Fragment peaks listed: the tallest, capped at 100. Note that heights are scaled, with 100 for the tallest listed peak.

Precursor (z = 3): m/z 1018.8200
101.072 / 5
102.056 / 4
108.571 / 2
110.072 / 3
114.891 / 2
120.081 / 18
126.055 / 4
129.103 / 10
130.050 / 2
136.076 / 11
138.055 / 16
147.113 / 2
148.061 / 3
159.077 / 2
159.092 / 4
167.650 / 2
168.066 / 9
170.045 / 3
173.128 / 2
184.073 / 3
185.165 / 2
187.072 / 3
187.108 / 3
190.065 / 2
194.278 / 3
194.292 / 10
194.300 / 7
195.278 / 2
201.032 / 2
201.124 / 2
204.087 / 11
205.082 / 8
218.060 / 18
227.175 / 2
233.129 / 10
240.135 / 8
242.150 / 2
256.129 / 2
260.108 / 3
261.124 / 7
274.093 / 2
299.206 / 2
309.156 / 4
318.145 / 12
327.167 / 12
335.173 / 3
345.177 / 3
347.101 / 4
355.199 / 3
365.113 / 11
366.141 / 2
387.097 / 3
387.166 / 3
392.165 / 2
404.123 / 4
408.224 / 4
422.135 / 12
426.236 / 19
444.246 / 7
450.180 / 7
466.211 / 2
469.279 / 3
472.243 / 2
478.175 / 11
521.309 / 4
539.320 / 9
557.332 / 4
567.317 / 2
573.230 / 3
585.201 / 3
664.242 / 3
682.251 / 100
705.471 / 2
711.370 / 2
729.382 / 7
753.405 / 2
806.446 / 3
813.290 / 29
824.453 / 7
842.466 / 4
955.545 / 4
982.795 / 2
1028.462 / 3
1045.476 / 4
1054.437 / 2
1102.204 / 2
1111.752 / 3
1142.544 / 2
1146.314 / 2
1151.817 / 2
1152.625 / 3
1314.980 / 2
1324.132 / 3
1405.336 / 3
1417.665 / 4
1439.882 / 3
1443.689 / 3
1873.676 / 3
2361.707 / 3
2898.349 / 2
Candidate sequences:
* ASVSVLGDILGSAMQNTQNLLQMPYGC(cam)GE as its M+1 isotope - 75%
Precursor neutral mass: 3053.438 Da (M+1 peak)
Ions assigned: 101.072 (imm Q) | 102.056 (imm E) | 130.050 (y1-H2O+) | 136.076 (imm Y) | 148.061 (y1+) | 159.077 (b2+) | 187.072 (y2-H2O+) | 187.108 (internal-SV) | 190.065 (internal-GC(cam)-CO) | 205.082 (y2+) | 218.060 (internal-GC(cam)) | 227.175 (internal-IL) | 233.129 (internal-PY-CO) | 240.135 (b3-H2O+) | 242.150 (internal-LQ) | 260.108 (internal-MQ) | 261.124 (internal-PY) | 318.145 (internal-PYG) | 327.167 (b4-H2O+) | 345.177 (b4+) | 347.101 (y3-H2O+) | 365.113 (y3+) | 392.165 (internal-MPY) | 404.123 (y4-H2O+) | 422.135 (y4+) | 426.236 (b5-H2O+) | 444.246 (b5+) | 469.279 (internal-QNLL) | 478.175 (internal-PYGC(cam)) | 539.320 (b6-H2O+) | 557.332 (b6+) | 585.201 (y5+) | 664.242 (y6-H2O+) | 682.251 (y6+) | 711.370 (b8-H2O+) | 729.382 (b8+) | 813.290 (y7+) | 824.453 (b9-H2O+) | 842.466 (b9+) | 955.545 (b10+) | 1054.437 (y9+) | 1152.625 (b13-H2O+)

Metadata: Taxon: Homo sapiens. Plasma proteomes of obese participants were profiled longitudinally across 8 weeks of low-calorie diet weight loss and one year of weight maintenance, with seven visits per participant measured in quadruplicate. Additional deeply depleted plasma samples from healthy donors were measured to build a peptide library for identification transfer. Sample conditions: material: blood plasma; clinical group: obesity; extract: undepleted plasma digest. Note that fragmentation was by HCD.